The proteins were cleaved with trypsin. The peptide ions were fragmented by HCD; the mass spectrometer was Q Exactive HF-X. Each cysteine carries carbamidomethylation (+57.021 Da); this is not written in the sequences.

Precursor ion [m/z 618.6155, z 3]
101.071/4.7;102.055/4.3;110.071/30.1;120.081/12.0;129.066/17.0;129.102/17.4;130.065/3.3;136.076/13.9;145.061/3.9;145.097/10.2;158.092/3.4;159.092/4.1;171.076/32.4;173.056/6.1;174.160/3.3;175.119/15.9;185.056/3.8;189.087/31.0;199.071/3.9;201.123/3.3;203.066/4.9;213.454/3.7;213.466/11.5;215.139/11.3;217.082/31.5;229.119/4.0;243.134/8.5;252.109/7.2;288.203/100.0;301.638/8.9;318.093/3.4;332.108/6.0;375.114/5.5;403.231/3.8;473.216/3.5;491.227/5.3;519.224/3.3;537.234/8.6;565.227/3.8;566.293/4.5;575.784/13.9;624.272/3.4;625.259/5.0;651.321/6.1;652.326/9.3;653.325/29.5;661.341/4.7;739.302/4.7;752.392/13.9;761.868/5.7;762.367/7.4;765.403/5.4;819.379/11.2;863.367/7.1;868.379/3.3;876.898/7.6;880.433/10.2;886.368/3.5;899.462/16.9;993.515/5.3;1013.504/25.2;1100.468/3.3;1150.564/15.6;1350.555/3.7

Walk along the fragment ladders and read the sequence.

Precursor m/z = 618.6155, charge = 3+, neutral mass = 1852.825 Da.

In the y series, reading runs from the C-terminus and begins at water plus a proton (19.018):
y1 175.119: +156.101 = R
y2 288.203: +113.084 = L/I
y3 403.231: +115.028 = D
y4 566.293: +163.062 = Y
y5 653.325: +87.032 = S
y6 752.392: +99.067 = V
y7 899.462: +147.070 = F
y8 1013.504: +114.042 = N
y9 1150.564: +137.060 = H
Intact peptide (MH+) less the final y ion: 703.27 = a gap that this step does not resolve

b series, N-terminal residue first, counted from a proton (1.007):
b2 217.082: +216.075 = tentatively D + T, or E + S, order unknown
b3 332.108: +115.026 = possibly D

Given the precursor mass, the b ion at 332.108 and the y ion at 1150.564 break bonds that are 372.17 apart: possibly W + W

That gives {216.075}{115.026}{372.17}HNFVSYDLR; these steps do not settle the rest. Read L as L or I.

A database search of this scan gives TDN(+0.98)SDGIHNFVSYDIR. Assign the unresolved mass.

216.075: TD, 216.075 by calculation
115.026: N(+0.98), 115.027 by calculation
372.17: SDGI, 372.164 by calculation
Whole peptide: calculated 1852.823 Da, measured 1852.825.

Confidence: 0.98
Identified fragments: immonium H (110.071) | immonium F (120.081) | immonium Y (136.076) | internal DG-CO (145.061) | y1-NH3 (158.092) | internal DG (173.056) | y1 (175.119) | internal N(+0.98)S-H2O (185.056) | a2 (189.087) | b2-H2O (199.071) | internal DI-CO (201.123) | internal N(+0.98)S (203.066) | b2 (217.082) | internal DI (229.119) | internal HN (252.109) | y2 (288.203) | internal DN(+0.98)S (318.093) | b3 (332.108) | internal N(+0.98)SDG (375.114) | y3 (403.231) | y4 (566.293) | y9^2+ (575.784) | y11-NH3^2+ (652.326) | y5 (653.325) | y6 (752.392) | y13^2+ (761.868) | y13^2+ 13C (762.367) | y14^2+ (819.379) | y15-NH3^2+ (868.379) | y15^2+ (876.898) | y7 (899.462) | y8 (1013.504) | y9 (1150.564)